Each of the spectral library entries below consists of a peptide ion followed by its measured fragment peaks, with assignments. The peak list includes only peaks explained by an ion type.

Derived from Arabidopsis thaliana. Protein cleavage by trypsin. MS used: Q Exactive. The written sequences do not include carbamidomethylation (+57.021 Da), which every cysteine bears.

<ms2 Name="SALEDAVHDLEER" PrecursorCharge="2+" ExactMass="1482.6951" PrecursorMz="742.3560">
<mz>110.072 131.082 159.077 175.119 215.139 243.133 253.094 272.160 304.162 358.161 399.691 546.288 661.315 798.374 897.446 968.483 1083.503 1212.548</mz>
<height>75.6 31.1 51.8 66.4 14.9 19.4 9.0 24.4 44.4 17.0 15.1 53.9 50.3 100.0 36.7 35.2 43.6 30.9</height>
<annotation>"H immonium" "a2+" "b2+" "y1+" "int. LE-CO" "int. LE" "int. HD" "b3+" "y2+" "int. LED" "y6++" "y4+" "y5+" "y6+" "y7+" "y8+" "y9+" "y10+"</annotation>
</ms2>
Confidence: near certain, 99%